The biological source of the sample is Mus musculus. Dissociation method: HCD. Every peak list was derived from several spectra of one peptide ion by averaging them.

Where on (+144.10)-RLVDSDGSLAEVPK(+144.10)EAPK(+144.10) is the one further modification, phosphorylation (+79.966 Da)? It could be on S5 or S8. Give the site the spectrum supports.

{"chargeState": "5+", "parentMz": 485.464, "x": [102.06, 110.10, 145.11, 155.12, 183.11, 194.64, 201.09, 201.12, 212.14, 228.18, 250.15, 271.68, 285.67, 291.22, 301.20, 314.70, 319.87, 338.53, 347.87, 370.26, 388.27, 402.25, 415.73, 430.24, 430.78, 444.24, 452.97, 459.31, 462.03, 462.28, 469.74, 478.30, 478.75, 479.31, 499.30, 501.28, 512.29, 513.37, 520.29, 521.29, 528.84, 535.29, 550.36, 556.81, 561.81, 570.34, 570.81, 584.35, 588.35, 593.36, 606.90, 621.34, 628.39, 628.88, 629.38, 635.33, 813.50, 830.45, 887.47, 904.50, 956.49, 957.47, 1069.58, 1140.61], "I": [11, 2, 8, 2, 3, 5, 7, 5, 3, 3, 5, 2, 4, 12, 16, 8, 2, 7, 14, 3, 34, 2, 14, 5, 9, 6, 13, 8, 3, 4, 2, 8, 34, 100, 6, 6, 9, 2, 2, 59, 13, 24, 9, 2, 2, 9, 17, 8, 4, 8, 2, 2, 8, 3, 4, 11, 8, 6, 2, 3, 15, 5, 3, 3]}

S8 fits b6 2+ at 415.73, b7 2+ at 444.24 and b6 at 830.45; the alternative, S5, fails to. The modification resides on S8; written in full, (+144.10)-RLVDSDGS(+79.97)LAEVPK(+144.10)EAPK(+144.10).

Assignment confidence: very high
Assignments: 102.06 E immonium, 145.11 whole tag, 194.64 y2 2+, 201.09 internal-AE, 285.67 y4-H2O 2+, 291.22 y1, 314.70 b4 2+, 319.87 y6 3+, 370.26 y2-H2O, 388.27 y2, 402.25 internal-K(+144.10)E, 415.73 b6 2+, 430.78 y5 2+, 444.24 b7 2+, 459.31 y3, 478.75 b8-H3PO4 2+, 479.31 y6 2+, 499.30 internal-PK(+144.10)E, 513.37 b3, 528.84 y7 2+, 535.29 b9-H3PO4 2+, 570.34 y4-H2O, 570.81 b10-H3PO4 2+, 584.35 y8-H2O 2+, 588.35 y4, 593.36 y8 2+, 628.39 b4, 628.88 y9 2+, 629.38 y9 2+ M+1, 635.33 b11-H3PO4 2+, 830.45 b6, 887.47 b7, 956.49 b8-H3PO4, 1069.58 b9-H3PO4, 1140.61 b10-H3PO4